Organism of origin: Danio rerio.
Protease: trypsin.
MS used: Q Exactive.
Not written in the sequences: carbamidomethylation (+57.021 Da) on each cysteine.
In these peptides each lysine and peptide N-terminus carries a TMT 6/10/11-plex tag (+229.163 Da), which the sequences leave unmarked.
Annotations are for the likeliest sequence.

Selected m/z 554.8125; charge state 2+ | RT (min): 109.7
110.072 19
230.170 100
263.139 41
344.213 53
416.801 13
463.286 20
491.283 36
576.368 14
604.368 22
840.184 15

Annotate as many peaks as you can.
263.139 = y2 +PF | 344.213 = b1 +N | 491.283 = b2 +F | 604.368 = b3 +L | 463.286 = a2 | 576.368 = a3 | 230.170 = whole tag

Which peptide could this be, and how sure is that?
{"NFLIEPF": "95%"}

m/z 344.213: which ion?
The identity of the m/z 344.213 peak is b1: the first residue (N), charge 1+.

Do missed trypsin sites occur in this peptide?
No, none.

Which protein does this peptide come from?
ATP-citrate synthase isoform X1 (aclya, A0AC58ILN4), residues 104 to 110.

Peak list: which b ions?
b1, b2 and b3.